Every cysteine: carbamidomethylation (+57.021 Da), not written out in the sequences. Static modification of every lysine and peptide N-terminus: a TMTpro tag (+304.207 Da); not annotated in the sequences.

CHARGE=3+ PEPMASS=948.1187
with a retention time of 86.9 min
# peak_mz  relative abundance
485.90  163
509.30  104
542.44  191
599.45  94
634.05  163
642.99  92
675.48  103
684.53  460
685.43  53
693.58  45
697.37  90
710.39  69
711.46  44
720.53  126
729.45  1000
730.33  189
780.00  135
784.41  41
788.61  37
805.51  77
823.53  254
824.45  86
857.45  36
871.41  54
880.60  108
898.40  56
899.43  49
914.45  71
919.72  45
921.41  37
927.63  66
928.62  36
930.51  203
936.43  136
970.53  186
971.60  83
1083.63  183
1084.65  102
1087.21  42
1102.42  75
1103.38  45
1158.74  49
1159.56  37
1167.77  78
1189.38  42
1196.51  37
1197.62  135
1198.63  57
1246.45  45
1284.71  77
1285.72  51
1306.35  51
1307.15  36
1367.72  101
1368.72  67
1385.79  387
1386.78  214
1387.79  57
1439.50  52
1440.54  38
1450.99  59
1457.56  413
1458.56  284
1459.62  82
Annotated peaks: 509.30 = y5, 697.37 = y7, 784.41 = y8, 898.40 = y10, 1102.42 = y12, 1189.38 = y13, 1246.45 = y14, 1457.56 = y17, 729.45 = y17^2, 780.00 = y18^2, 880.60 = y20^2, 710.39 = b3, 970.53 = b5, 485.90 = b5^2, 1083.63 = b6, 542.44 = b6^2, 1197.62 = b7, 599.45 = b7^2, 1284.71 = b8, 1385.79 = b9, 1167.77 = b21^2, 1306.35 = b24^2, 720.53 = y17-18^2, 805.51 = b4-18, 1367.72 = b9-18, 823.53 = b4 or y19^2, 971.60 = b5+i, 1084.65 = b6+i, 1103.38 = y12+i, 1198.63 = b7+i, 1285.72 = b8+i, 1386.78 = b9+i, 1458.56 = y17+i
Peptide matches:
  YIELFLNSTPGGGSGM(ox)GGSGMGGYGR | high
Elemental formula: C116[13C]7H189N31[15N]2O40S2
Theoretical neutral mass: 2841.3387 Da
Share of listed intensity explained: 67%
Bond coverage: 14 of 25
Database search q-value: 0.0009
Observed mass: 2841.334 Da
Residues the ladder does not order: Y1-E3, L4-F5, P10-G12, G15-M16, G20-M21, G22-Y24, G25-R26

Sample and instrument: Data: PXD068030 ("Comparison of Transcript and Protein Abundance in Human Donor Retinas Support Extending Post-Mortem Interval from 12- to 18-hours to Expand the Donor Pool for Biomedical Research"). This one is from Homo sapiens. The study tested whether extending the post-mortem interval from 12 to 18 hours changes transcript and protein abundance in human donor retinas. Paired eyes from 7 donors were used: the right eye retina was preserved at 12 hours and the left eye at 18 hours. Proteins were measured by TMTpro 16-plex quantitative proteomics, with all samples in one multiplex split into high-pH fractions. Recorded for this sample: material: retina (macular punch inferior to fovea); mixed in multiplex: post-mortem interval 12 h and 18 h, 7 donors; fraction: high pH fraction 33% acetonitrile. Protease for the digest: trypsin. The instrument in this experiment was Orbitrap Eclipse; ions were fragmented by CID. Fragment tolerance: 0.5 m/z.